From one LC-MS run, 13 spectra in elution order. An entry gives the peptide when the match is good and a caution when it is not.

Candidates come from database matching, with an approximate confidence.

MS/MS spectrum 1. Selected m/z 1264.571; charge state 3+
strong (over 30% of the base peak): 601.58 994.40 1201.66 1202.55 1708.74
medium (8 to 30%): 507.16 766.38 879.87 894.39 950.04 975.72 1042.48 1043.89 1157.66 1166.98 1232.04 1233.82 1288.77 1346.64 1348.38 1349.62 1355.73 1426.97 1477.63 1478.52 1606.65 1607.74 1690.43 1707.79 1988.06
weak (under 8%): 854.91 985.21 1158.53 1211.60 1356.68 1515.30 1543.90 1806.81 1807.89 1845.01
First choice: no peptide assigned

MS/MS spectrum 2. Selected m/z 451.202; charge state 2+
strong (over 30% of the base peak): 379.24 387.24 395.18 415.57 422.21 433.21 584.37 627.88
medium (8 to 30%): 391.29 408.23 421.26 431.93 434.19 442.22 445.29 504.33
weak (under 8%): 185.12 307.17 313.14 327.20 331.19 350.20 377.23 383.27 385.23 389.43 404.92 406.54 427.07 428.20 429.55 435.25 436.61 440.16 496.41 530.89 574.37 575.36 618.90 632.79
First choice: unassigned

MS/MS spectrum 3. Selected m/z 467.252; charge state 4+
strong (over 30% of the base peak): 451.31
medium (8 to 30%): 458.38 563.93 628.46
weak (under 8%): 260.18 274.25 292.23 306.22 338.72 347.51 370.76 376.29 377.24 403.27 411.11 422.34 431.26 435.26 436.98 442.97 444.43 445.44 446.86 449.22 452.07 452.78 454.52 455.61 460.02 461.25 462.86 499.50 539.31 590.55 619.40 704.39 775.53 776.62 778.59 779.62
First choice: unknown

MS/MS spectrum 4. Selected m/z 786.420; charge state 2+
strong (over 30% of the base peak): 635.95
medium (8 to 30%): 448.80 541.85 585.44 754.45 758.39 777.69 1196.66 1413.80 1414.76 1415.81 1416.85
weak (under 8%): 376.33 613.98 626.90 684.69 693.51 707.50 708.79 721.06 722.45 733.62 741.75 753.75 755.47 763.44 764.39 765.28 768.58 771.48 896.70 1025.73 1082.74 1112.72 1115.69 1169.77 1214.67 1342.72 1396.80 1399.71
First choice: none found

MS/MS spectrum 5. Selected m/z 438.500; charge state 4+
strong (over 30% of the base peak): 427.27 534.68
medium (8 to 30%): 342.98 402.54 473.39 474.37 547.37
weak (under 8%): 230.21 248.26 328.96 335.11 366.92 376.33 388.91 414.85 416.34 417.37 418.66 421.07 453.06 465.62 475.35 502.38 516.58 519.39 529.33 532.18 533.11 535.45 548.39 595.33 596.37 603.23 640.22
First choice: no reliable match

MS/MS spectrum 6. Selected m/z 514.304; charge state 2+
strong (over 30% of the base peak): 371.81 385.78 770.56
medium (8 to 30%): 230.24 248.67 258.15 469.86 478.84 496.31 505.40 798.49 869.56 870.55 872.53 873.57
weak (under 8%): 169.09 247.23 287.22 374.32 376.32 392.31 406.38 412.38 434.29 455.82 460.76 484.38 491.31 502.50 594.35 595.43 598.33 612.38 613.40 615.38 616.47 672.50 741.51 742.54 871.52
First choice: no peptide assigned

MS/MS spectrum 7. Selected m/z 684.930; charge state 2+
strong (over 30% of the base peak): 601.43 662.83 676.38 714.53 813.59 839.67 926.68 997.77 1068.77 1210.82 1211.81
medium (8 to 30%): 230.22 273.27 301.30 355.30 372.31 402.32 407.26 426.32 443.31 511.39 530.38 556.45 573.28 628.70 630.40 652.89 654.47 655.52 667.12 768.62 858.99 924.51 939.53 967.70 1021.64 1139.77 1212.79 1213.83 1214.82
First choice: [TMT6plex]-ALALGALQNIR [25%]
Explained peaks: precursor-H2O++ at 676.38 | y6 at 714.53 | y10 at 1068.77 | b7 at 839.67 | b5 at 655.52 | b8 at 967.70 | y4 at 530.38 | b1 at 301.30 | y3 at 402.32 | a1 at 273.27

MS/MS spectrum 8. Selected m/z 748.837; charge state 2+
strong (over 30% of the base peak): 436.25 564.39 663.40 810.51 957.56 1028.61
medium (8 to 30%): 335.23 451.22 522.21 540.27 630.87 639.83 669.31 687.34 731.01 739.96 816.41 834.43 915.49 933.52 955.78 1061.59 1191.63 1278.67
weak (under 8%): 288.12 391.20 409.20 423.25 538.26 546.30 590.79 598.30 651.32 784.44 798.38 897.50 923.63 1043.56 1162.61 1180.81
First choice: no peptide assigned

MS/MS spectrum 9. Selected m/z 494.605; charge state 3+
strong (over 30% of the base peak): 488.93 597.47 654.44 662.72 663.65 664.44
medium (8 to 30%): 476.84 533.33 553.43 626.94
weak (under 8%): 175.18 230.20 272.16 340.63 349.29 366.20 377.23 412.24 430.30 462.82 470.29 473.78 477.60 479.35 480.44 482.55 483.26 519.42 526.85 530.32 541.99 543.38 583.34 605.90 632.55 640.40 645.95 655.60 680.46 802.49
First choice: no reliable match

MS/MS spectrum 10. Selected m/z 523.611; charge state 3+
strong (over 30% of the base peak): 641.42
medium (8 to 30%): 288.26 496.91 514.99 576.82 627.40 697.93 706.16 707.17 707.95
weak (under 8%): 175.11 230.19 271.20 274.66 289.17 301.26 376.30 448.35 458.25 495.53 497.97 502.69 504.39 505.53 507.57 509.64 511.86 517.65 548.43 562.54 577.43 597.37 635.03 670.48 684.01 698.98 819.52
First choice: not identified

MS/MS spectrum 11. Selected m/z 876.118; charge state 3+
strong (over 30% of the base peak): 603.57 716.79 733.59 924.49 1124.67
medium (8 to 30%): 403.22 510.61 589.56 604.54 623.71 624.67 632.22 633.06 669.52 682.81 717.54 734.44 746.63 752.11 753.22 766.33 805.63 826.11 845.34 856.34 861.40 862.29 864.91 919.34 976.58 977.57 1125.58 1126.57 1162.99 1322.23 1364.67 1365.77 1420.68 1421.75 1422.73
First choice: unknown

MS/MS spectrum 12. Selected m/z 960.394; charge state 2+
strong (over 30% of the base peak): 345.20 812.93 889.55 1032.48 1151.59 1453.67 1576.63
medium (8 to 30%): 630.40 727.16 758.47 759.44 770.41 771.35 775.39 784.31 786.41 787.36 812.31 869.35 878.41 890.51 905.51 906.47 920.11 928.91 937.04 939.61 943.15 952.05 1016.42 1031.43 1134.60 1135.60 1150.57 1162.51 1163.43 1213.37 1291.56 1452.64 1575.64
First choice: [TMT6plex]-DPGMGAMGGM[Oxidation]GGGMGGGMF [50%]; else [TMT6plex]-DPGMGAMGGMGGGM[Oxidation]GGGMF [35%]; else [TMT6plex]-DPGMGAM[Oxidation]GGMGGGMGGGMF [5%]
Explained peaks, assuming the first: b1 at 345.20 | b7 at 889.55 | y12 at 1031.43 | b4 at 630.40 | y9 at 770.41 | b10 at 1150.57 | y13 at 1162.51 | b6 at 758.47 | b7 isotope at 890.51 | y18 at 1575.64 | b14 at 1452.64

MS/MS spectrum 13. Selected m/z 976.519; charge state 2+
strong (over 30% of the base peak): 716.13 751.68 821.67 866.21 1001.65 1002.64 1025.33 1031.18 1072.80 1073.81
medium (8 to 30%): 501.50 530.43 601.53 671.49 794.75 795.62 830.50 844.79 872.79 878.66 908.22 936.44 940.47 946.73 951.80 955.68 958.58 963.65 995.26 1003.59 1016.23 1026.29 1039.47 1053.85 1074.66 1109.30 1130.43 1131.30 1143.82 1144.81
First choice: not identified

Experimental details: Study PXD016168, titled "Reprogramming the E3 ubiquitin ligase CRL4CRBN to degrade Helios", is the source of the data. This one is from Homo sapiens. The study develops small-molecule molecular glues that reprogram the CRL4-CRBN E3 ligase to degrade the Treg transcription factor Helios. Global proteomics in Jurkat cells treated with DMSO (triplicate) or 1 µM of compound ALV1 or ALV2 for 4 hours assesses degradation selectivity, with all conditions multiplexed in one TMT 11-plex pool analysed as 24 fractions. Sample conditions: run type: fraction series; strain: Jurkat; material: cells; health: T-cell acute lymphoblastic leukemia cell line; time: 4 hours; tmt channels: vehicle (DMSO) x3, ALV1 1 µM, ALV2 1 µM; fraction: 12. The proteins had been digested by trypsin. Instrument: Orbitrap Fusion Lumos; fragmentation: CID. Fragment m/z values are accurate only to about 0.5.